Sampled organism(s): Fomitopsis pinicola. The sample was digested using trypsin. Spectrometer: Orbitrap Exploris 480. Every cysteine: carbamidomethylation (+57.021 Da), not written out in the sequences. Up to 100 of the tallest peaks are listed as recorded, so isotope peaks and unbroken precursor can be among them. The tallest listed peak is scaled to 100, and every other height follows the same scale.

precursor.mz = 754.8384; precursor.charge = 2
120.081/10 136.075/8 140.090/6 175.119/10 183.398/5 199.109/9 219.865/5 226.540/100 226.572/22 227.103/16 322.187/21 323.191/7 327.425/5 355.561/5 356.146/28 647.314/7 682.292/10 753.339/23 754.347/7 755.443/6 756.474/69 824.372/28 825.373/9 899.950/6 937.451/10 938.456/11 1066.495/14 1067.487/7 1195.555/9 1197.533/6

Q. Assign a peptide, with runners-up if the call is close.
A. ESPEELAAMNDFR (confidence 0.99)

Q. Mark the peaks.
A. 120.08 (Imm-F), 175.12 (y1), 322.19 (y2), 323.19 (y2 iso1), 356.15 (internal PEE), 682.29 (y5), 824.37 (y7), 825.37 (y7 iso1), 937.45 (y8), 938.46 (y8 iso1), 1066.50 (y9), 1195.56 (y10)

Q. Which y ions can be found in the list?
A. y1, y2, y5, y7, y8, y9 and y10.

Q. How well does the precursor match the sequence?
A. Taking 754.8379 as the calculated m/z, the error equals +0.6 ppm.

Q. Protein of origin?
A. Thioredoxin domain-containing protein (DAEQUDRAFT_722228, A0A165T9G0, Daedalea quercina), residues 8 to 20; the same sequence is also encoded elsewhere (other genes: 1).

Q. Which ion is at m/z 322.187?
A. m/z: 322.187 | Ion: y2 | Description: the last 2 residues (FR), charge 1+